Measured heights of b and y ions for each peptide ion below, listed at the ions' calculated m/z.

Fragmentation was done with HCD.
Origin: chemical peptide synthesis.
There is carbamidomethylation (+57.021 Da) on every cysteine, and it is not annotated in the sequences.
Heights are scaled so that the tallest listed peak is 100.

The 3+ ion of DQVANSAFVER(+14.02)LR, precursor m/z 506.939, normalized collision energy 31
175.119=4 = y1
244.093=35 = b2
343.161=4 = b3
417.253=3 = y6²⁺
452.772=4 = y7²⁺
458.320=2 = y3
496.288=9 = y8²⁺
553.309=25 = y9²⁺
588.828=100 = y10²⁺
638.362=93 = y11²⁺

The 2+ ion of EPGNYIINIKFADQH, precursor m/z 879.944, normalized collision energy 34
156.077=100 = y1
284.135=16 = y2
398.167=6 = b4
399.162=24 = y3
470.199=30 = y4
486.749=2 = y8²⁺
561.230=10 = b5
617.268=56 = y5
674.314=8 = b6
745.363=40 = y6
787.398=2 = b7
815.423=4 = y14²⁺
858.447=14 = y7
901.441=2 = b8
972.490=34 = y8
1085.574=40 = y9
1198.658=18 = y10
1361.721=8 = y11
1532.786=2 = y13

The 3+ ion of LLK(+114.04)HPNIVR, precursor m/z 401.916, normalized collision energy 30
175.119=15 = y1
227.175=6 = b2
274.187=7 = y2
299.687=38 = y5²⁺
368.217=29 = y6²⁺
387.271=12 = y3
469.313=4 = b3
489.286=22 = y7²⁺
501.314=27 = y4
545.828=18 = y8²⁺
598.367=100 = y5
606.372=5 = b4
735.426=32 = y6

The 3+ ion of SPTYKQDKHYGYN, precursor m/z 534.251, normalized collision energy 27
133.061=89 = y1
185.092=28 = b2
296.124=11 = y2
391.185=11 = y6²⁺
516.209=6 = y4
543.272=6 = b9²⁺
576.775=11 = y9²⁺
577.298=6 = b5
624.804=11 = b10²⁺
653.315=22 = b11²⁺
658.307=28 = y10²⁺
708.831=94 = y11²⁺
734.846=100 = b12²⁺
757.357=22 = y12²⁺
820.384=11 = b7

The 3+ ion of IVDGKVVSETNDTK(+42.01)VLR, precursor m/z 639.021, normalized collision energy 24
175.119=5 = y1
213.160=23 = b2
288.203=4 = y2
328.187=3 = b3
387.271=4 = y3
444.251=4 = y7²⁺
494.775=6 = y8²⁺
557.377=11 = y4
602.812=3 = y10²⁺
629.320=5 = b12²⁺
658.425=13 = y5
679.844=3 = b13²⁺
711.440=5 = b7
773.452=11 = y6
851.952=100 = y15²⁺
887.495=14 = y7
901.486=23 = y16²⁺
927.515=4 = b9
988.542=5 = y8

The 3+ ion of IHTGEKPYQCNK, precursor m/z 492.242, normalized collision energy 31
147.113=10 = y1
251.150=66 = b2
261.156=4 = y2
352.198=6 = b3
405.184=24 = y6²⁺
421.186=9 = y3
463.740=3 = b8²⁺
469.232=10 = y7²⁺
538.262=4 = b5
549.245=9 = y4
562.264=17 = y9²⁺
607.785=3 = b10²⁺
612.788=100 = y10²⁺
664.806=3 = b11²⁺
666.357=2 = b6
681.317=14 = y11²⁺
712.308=13 = y5
809.361=53 = y6
937.456=4 = y7
1123.520=2 = y9

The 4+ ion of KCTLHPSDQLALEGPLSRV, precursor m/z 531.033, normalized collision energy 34
118.086=11 = y1
274.187=4 = y2
286.182=43 = y5²⁺
314.692=15 = y6²⁺
320.665=1 = b5²⁺
356.503=2 = b9³⁺
361.219=38 = y3
412.708=2 = b7²⁺
470.221=12 = b8²⁺
474.303=35 = y4
503.265=3 = b4
534.251=100 = b9²⁺
571.356=58 = y5
590.793=73 = b10²⁺
626.311=86 = b11²⁺
628.378=91 = y6
640.324=23 = b5
682.853=16 = b12²⁺
757.420=42 = y7
775.885=1 = b14²⁺
870.504=12 = y8
939.435=5 = b8
941.541=2 = y9
1067.494=4 = b9
1180.578=1 = b10
1251.615=2 = b11

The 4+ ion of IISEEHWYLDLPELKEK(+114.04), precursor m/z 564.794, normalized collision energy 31
227.175=26 = b2
261.156=5 = y1
314.207=1 = b3
316.192=2 = y4²⁺
390.198=4 = y2
429.240=100 = y6²⁺
485.782=5 = y7²⁺
518.293=15 = y3
631.377=27 = y4
643.806=11 = b10²⁺
677.334=3 = y15³⁺
709.352=3 = b6
760.420=20 = y5
857.473=75 = y6
895.431=3 = b7
971.981=2 = y14²⁺
1015.497=5 = y15²⁺
1058.494=5 = b8
1286.605=13 = b10
1399.689=2 = b11

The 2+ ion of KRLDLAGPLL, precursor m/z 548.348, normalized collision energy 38
132.102=7 = y1
245.186=5 = y2
285.203=2 = b2
342.239=7 = y3
377.732=5 = b7²⁺
399.260=2 = y4
426.259=20 = b8²⁺
482.801=2 = b9²⁺
513.314=26 = b4
626.398=14 = b5
697.436=20 = b6
754.457=100 = b7
851.510=2 = b8
964.594=6 = b9

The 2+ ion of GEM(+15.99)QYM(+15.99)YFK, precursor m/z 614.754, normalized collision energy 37
147.113=93 = y1
187.071=78 = b2
294.181=100 = y2
334.107=30 = b3
457.245=81 = y3
462.165=4 = b4
604.280=44 = y4
625.229=4 = b5
767.343=65 = y5
895.402=23 = y6
1042.437=6 = y7

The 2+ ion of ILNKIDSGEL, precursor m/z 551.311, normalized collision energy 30
132.102=73 = y1
227.175=48 = b2
261.145=4 = y2
318.166=2 = y3
341.218=9 = b3
405.198=3 = y4
421.243=2 = b8²⁺
469.313=10 = b4
485.764=7 = b9²⁺
494.769=3 = y9²⁺
520.225=2 = y5
582.397=10 = b5
633.309=5 = y6
697.424=10 = b6
761.404=12 = y7
784.456=6 = b7
841.478=17 = b8
875.447=100 = y8
970.520=42 = b9
988.531=35 = y9

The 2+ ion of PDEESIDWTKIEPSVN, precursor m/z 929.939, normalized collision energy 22
133.061=5 = y1
213.087=5 = b2
232.129=7 = y2
319.161=2 = y3
342.130=9 = b3
416.214=100 = y4
471.172=20 = b4
545.257=16 = y5
558.204=12 = b5
658.341=5 = y6
671.288=14 = b6
722.336=5 = b12²⁺
770.862=6 = b13²⁺
786.315=20 = b7
786.436=12 = y7
814.378=15 = b14²⁺
823.899=2 = y14²⁺
863.912=53 = b15²⁺
887.483=17 = y8
972.395=9 = b8
1073.563=17 = y9
1188.589=28 = y10
1201.537=7 = b10
1301.674=7 = y11
1314.621=15 = b11
1388.706=7 = y12
1443.664=52 = b12
1517.748=2 = y13
1627.749=2 = b14

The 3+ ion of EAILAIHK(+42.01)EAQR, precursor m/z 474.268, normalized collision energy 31
175.119=6 = y1
201.087=9 = b2
303.178=3 = y2
314.171=1 = b3
374.215=9 = y3
405.714=100 = y6²⁺
462.257=32 = y7²⁺
497.775=66 = y8²⁺
503.257=20 = y4
554.317=61 = y9²⁺
610.859=11 = y10²⁺
646.378=2 = y11²⁺
673.363=48 = y5
810.422=36 = y6
923.506=6 = y7
994.543=6 = y8

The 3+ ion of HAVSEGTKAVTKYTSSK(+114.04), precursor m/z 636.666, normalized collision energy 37
209.103=100 = b2
261.156=38 = y1
308.172=21 = b3
348.188=28 = y2
395.204=8 = b4
435.220=15 = y3
441.227=25 = b9²⁺
490.762=7 = b10²⁺
524.246=16 = b5
536.267=10 = y4
581.268=15 = b6
605.333=6 = b12²⁺
682.315=26 = b7
699.331=17 = y5
810.410=10 = b8
827.426=10 = y6
928.473=15 = y7
1027.542=11 = y8
1081.564=5 = b11
1098.579=14 = y9